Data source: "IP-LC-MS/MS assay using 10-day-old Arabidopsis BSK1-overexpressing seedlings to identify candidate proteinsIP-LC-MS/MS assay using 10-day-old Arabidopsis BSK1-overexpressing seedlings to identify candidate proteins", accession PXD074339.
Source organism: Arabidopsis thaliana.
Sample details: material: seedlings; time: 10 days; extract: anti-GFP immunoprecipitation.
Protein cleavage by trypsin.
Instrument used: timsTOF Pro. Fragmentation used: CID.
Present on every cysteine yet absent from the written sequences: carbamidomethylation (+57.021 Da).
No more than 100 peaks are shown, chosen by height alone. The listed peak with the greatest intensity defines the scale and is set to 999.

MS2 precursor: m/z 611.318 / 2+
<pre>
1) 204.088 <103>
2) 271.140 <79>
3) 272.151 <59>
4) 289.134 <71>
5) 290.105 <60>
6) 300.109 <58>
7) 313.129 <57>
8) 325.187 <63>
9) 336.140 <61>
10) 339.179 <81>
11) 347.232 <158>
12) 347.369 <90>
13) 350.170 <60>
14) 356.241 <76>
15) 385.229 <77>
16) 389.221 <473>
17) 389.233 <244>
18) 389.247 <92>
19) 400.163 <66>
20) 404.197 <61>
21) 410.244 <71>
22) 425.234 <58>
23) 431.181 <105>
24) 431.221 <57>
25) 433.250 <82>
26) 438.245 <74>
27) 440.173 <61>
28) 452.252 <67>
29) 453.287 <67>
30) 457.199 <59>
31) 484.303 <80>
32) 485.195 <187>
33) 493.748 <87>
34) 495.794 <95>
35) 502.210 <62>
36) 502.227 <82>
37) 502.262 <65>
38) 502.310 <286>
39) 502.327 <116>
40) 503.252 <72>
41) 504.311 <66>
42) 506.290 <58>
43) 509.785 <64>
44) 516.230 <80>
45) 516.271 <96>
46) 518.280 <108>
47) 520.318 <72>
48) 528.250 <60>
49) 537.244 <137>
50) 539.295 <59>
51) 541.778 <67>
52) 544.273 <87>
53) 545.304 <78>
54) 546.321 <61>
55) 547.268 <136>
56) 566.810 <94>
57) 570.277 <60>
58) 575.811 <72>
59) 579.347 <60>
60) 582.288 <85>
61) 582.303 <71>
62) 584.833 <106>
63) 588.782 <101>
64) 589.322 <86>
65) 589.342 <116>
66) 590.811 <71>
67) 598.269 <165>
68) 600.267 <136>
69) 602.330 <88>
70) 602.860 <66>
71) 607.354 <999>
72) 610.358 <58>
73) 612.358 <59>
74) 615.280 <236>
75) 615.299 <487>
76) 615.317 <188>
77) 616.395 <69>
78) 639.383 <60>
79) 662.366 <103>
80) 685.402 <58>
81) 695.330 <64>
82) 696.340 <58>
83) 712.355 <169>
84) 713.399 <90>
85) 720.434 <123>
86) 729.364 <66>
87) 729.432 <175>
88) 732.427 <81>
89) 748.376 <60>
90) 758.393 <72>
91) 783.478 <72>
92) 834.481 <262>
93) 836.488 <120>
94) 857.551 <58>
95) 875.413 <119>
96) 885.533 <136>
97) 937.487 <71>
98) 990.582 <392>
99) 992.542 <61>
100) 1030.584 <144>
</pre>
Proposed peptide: ACGVNIPYKIS [very high]
Chemical formula: C54H88N14O16S | Monoisotopic mass: 1220.6223 Da | Bond coverage: 8 of 10 | Observed mass: 1220.621 Da | Peptide ends: one end was not made by the enzyme | Residues the ladder does not order: G3-V4, I10-S11
Peak identities: 347.232 = y3; 607.354 = y5; 720.434 = y6; 834.481 = y7; 990.582 = y9; 495.794 = y9++; 575.811 = y10++; 502.210 = b5; 615.299 = b6; 712.355 = b7; 875.413 = b8; 502.262 = b9++; 589.342 = y5-H2O; 566.810 = y10-H2O++; 485.195 = b5-NH3; 598.269 = b6-NH3; 695.330 = b7-NH3; 493.748 = b9-NH3++; 602.330 = prec-H2O++; 389.221 = PYK internal; 502.310 = IPYK internal